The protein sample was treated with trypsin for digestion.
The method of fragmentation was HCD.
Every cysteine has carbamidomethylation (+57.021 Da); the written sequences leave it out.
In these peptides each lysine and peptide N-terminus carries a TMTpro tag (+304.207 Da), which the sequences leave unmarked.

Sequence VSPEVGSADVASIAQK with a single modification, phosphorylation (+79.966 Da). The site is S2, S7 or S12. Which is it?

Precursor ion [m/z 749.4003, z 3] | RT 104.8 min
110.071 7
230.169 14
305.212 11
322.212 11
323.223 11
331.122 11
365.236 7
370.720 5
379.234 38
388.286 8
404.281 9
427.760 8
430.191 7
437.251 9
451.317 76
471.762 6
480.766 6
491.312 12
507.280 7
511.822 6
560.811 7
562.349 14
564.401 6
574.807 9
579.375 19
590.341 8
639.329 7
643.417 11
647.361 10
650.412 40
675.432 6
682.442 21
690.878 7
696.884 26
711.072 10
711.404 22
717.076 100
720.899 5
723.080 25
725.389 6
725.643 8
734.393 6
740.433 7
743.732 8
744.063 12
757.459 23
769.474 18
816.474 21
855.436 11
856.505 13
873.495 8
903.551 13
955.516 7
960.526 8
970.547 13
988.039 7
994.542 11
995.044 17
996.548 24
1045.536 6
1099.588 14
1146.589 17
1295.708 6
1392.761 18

The modification must be on S12, not on S7, to fit b7 at 960.526 and b9 at 1146.589. What is seen for b2 at 491.312, b5 at 816.474 and b9 at 1146.589 fits S12 and does not fit S2. Site assignment: S12 (VSPEVGSADVAS(ph)IAQK).

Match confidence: 99%
Marked peaks:
- 451.317: y1
- 579.375: y2
- 650.412: y3
- 404.281: b1
- 491.312: b2
- 816.474: b5
- 873.495: b6
- 960.526: b7
- 1146.589: b9
- 562.349: y2-NH3
- 903.551: y6-H3PO4
- 331.122: GSAD internal
- 305.212: whole tag